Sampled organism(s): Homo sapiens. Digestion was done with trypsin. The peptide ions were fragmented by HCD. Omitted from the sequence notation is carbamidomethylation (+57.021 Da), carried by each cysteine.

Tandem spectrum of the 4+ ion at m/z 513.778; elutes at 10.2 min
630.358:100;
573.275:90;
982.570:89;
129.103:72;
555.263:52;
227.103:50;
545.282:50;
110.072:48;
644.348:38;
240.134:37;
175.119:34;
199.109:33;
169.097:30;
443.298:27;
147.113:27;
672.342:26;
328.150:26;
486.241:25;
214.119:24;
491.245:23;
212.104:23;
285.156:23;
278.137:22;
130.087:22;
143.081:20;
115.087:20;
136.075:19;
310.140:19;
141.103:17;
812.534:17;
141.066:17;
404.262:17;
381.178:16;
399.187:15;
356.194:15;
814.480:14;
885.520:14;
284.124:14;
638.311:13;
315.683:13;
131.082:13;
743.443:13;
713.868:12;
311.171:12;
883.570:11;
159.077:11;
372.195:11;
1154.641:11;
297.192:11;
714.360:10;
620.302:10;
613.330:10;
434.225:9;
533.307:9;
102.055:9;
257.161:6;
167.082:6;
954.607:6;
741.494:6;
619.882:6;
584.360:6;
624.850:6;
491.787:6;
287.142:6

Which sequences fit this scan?
RNTNSVPETAPAAIPETKR, probability 99%

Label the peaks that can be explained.
ion	m/z
imm E	102.055
y1	175.119
internal-APA	240.134
b5-H2O++	278.137
b5++	287.142
internal-PET-H2O	310.140
internal-APAA	311.171
y5++	315.683
internal-PET	328.150
b3	372.195
internal-PETA	399.187
y3	404.262
b4	486.241
b9-H2O++	491.245
y9++	491.787
y4	533.307
a5	545.282
b5-H2O	555.263
b5	573.275
y5-NH3	613.330
y5	630.358
a6	644.348
b6	672.342
y6	743.443
y7	814.480
y8	885.520
y9	982.570

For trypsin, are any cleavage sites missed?
2, located after R1 and K18.

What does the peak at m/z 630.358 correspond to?
That peak, m/z 630.358, is y5: the last 5 residues (PETKR), charge 1+.

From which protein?
Double-stranded RNA-specific adenosine deaminase (ADAR, P55265), residues 367 to 385.

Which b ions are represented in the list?
b3, b4, b5 and b6.